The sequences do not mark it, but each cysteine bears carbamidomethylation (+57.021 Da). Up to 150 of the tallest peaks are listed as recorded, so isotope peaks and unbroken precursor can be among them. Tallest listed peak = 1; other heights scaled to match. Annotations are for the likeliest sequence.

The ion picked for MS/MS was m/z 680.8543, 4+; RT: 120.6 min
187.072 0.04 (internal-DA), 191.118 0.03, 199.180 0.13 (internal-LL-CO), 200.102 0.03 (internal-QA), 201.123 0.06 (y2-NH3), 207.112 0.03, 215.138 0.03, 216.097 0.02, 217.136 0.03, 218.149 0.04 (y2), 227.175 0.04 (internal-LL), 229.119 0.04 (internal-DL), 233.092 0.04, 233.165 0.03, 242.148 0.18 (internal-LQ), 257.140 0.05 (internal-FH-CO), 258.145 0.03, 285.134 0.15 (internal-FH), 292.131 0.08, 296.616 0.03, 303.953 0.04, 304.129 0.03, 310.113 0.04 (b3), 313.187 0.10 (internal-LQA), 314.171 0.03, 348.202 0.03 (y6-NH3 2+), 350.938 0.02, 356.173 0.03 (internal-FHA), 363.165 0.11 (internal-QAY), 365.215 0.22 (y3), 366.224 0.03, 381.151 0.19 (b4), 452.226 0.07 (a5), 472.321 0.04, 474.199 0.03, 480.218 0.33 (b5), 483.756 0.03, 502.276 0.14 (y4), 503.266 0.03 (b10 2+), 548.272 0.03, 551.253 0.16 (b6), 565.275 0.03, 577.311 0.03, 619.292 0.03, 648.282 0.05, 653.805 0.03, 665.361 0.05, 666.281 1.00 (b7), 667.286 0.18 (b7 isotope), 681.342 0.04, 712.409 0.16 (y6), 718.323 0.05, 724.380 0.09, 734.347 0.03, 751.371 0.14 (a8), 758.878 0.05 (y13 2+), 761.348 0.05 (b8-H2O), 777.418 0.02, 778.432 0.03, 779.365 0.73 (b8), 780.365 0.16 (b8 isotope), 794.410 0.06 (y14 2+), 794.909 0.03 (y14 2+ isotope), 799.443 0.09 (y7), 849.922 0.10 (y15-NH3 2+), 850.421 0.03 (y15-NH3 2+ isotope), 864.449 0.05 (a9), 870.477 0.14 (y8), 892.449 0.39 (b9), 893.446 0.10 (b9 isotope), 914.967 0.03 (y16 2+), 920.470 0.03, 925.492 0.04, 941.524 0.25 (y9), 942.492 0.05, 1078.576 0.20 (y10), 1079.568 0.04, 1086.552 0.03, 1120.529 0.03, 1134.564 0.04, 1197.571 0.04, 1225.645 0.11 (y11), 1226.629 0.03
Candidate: HGDAVADLLLQAYQFHAASPLHFAK
Confidence in the match: 99%
Other candidates: nothing close
Mods: none
Theoretical neutral mass: 2719.3871 Da
Error: +0.4 ppm
Protein's organism: Felis catus

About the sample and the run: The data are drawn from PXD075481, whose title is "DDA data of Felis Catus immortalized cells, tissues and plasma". The sample was obtained from Felis catus. Conditions of this sample: material: brain tissue; health: healthy. Protease: trypsin. Fragmentation by HCD; spectra measured on Q Exactive HF.